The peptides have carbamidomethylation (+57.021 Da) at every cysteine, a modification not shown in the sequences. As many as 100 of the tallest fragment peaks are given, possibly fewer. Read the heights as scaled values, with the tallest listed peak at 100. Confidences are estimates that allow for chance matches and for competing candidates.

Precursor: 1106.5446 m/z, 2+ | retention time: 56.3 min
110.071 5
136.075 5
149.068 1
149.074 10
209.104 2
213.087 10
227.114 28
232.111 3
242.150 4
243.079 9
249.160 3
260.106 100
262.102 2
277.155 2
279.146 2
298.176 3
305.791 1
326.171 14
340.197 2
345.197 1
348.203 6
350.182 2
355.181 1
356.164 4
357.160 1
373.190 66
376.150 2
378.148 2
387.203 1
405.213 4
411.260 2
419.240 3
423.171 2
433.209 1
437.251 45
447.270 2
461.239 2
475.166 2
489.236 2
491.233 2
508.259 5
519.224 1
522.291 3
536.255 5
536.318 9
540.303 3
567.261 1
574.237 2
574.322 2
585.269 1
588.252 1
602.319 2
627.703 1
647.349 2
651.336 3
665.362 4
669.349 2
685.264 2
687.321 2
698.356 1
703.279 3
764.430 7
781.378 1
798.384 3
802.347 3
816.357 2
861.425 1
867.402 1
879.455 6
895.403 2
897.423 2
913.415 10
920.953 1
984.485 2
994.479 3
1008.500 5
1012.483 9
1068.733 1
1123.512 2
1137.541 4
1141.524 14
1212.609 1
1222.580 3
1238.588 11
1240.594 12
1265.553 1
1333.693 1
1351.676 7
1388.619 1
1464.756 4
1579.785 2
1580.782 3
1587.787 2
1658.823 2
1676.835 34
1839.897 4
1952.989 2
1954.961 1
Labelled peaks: 227.114 (y2 +HA); 340.197 (y3 +I); 437.251 (y4 +P); 536.318 (y5 +V); 665.362 (y6 +E); 764.430 (y7 +V); 879.455 (y8 +D); 1008.500 (y9 +E); 1137.541 (y10 +E); 1238.588 (y11 +T); 1351.676 (y12 +L); 1464.756 (y13 +I); 1579.785 (y14 +D); 1676.835 (y15 +P); 1839.897 (y16 +Y); 1952.989 (y17 +L); 260.106 (b2 +MQ); 373.190 (b3 +L); 536.255 (b4 +Y); 861.425 (b7 +PDI); 209.104 (y2-H2O); 419.240 (y4-H2O); 647.349 (y6-H2O); 1658.823 (y15-H2O); 243.079 (b2-NH3); 355.181 (b3-H2O); 356.164 (b3-NH3); 519.224 (b4-NH3); 232.111 (a2); 345.197 (a3); 508.259 (a4); 213.087 (PD internal); 242.150 (QL internal); 249.160 (LY-CO internal); 277.155 (LY internal); 326.171 (PDI internal); 348.203 (PIH internal); 376.150 (YPD internal); 405.213 (QLY internal); 447.270 (VPIH internal); 475.166 (TEED internal); 489.236 (LYPD internal); 540.303 (PDILT internal); 669.349 (PDILTE internal); 110.071 (imm. H); 136.075 (imm. Y); 1580.782 (y14 isotope)
Proposed peptides:
1. MQLYPDILTEEDVEVPIHA - 99%
Mods: none; Formula: C99H154N22O33S; Calculated monoisotopic mass: 2211.0769 Da; Error: -1.0 ppm; Explained intensity: 76%; Bonds covered: 16 of 18; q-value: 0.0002; Peptide ends: one end was not made by the enzyme; Residues whose order the peaks leave open: M1-Q2, H18-A19

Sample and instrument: Sample species: Prevotella intermedia ATCC 25611 = DSM 20706. Experimental condition: strain: ATCC 25611. The sample was digested using trypsin. Tandem mass spectra were obtained on Orbitrap Fusion Lumos.